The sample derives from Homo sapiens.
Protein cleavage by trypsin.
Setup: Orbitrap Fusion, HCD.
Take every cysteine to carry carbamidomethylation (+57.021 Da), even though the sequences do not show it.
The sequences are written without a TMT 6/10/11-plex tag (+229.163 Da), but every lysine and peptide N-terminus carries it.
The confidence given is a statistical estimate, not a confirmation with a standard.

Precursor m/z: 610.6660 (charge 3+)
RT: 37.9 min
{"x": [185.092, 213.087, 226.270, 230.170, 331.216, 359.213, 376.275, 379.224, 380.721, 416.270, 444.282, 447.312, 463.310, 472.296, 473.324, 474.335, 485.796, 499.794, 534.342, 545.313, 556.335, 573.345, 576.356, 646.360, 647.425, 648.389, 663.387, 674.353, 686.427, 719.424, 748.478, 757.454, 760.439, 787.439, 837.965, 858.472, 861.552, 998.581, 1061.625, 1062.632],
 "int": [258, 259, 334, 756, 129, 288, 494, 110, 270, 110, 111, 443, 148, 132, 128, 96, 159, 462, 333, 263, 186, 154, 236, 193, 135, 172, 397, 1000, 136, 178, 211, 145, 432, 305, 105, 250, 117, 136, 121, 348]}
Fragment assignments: 185.092 -> internal PS | 213.087 -> internal PD | 230.170 -> intact tag | 376.275 -> y(1) | 380.721 -> y(5)(2+) | 416.270 -> b(2) | 447.312 -> y(2) | 545.313 -> b(3) | 576.356 -> y(3) | 646.360 -> y(4)-17 | 663.387 -> y(4) | 674.353 -> b(4) | 760.439 -> y(5) | 787.439 -> b(5) | 858.472 -> b(6)
Plausible peptides:
1) SVEEIAPDPSEAK	confident
Modifications: only the fixed ones
Elemental formula: C74[13C]8H134N16[15N]2O28
Intensity explained: 55%
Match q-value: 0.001
Order not fixed by the main ion series: S1-V2, P7-D8